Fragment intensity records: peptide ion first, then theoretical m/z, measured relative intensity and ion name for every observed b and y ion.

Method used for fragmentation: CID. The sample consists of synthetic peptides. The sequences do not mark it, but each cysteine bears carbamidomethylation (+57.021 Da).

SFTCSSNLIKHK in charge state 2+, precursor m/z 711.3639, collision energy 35
(235.108 10) (b2)
(284.172 28) (y2)
(336.155 16) (b3)
(376.742 3) (y6²⁺)
(412.267 26) (y3)
(420.259 3) (y7²⁺)
(496.186 6) (b4)
(525.351 28) (y4)
(543.790 24) (y9²⁺)
(569.782 3) (b10²⁺)
(583.218 13) (b5)
(594.314 100) (y10²⁺)
(638.311 52) (b11²⁺)
(638.435 52) (y5)
(667.848 23) (y11²⁺)
(670.250 22) (b6)
(752.478 16) (y6)
(784.293 3) (b7)
(839.510 27) (y7)
(897.377 25) (b8)
(926.542 30) (y8)
(1010.461 30) (b9)
(1086.572 30) (y9)
(1138.556 7) (b10)
(1187.620 26) (y10)
(1275.615 7) (b11)

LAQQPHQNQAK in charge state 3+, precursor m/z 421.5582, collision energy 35
(147.113 1) (y1)
(185.128 24) (b2)
(218.150 4) (y2)
(230.629 1) (y4²⁺)
(313.187 5) (b3)
(338.182 3) (b6²⁺)
(346.208 3) (y3)
(363.188 13) (y6²⁺)
(411.714 34) (y7²⁺)
(441.246 3) (b4)
(459.233 22) (b8²⁺)
(460.251 5) (y4)
(475.744 8) (y8²⁺)
(523.262 13) (b9²⁺)
(538.298 3) (b5)
(539.773 99) (y9²⁺)
(558.781 5) (b10²⁺)
(575.292 100) (y10²⁺)
(588.310 6) (y5)
(675.357 1) (b6)
(725.369 1) (y6)
(803.416 1) (b7)
(822.422 6) (y7)
(917.459 1) (b8)
(950.480 1) (y8)

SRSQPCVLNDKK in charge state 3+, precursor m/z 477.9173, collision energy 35
(138.108 1) (y2²⁺)
(147.113 5) (y1)
(166.090 1) (b3²⁺)
(230.119 9) (b4²⁺)
(244.140 5) (b2)
(252.642 1) (y4²⁺)
(275.208 49) (y2)
(278.646 13) (b5²⁺)
(309.184 12) (y5²⁺)
(331.172 2) (b3)
(358.661 50) (b6²⁺)
(358.719 50) (y6²⁺)
(390.235 7) (y3)
(408.195 53) (b7²⁺)
(438.734 2) (y7²⁺)
(459.231 98) (b4)
(464.737 23) (b8²⁺)
(487.260 30) (y8²⁺)
(504.278 44) (y4)
(521.759 6) (b9²⁺)
(551.290 1) (y9²⁺)
(556.284 4) (b5)
(579.272 59) (b10²⁺)
(594.806 5) (y10²⁺)
(617.362 100) (y5)
(643.320 5) (b11²⁺)
(672.856 1) (y11²⁺)
(716.314 75) (b6)
(716.430 75) (y6)
(815.383 36) (b7)
(876.461 6) (y7)
(928.467 9) (b8)
(973.514 4) (y8)
(1042.510 1) (b9)
(1157.537 2) (b10)

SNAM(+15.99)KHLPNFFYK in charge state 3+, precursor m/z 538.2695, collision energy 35
(202.082 9) (b2)
(229.126 1) (y3²⁺)
(273.119 4) (b3)
(302.660 1) (y4²⁺)
(310.176 3) (y2)
(343.158 14) (b6²⁺)
(359.682 1) (y5²⁺)
(399.700 53) (b7²⁺)
(408.208 61) (y6²⁺)
(420.155 2) (b4)
(448.226 1) (b8²⁺)
(457.245 4) (y3)
(464.750 17) (y7²⁺)
(548.250 1) (b5)
(578.782 3) (b10²⁺)
(597.327 9) (y9²⁺)
(604.313 7) (y4)
(652.316 11) (b11²⁺)
(670.845 8) (y10²⁺)
(685.309 7) (b6)
(706.363 58) (y11²⁺)
(718.356 7) (y5)
(733.848 24) (b12²⁺)
(763.385 3) (y12²⁺)
(798.393 16) (b7)
(815.409 100) (y6)
(928.493 6) (y7)
(1009.488 1) (b9)
(1065.552 2) (y8)
(1156.557 1) (b10)
(1193.647 1) (y9)
(1303.625 1) (b11)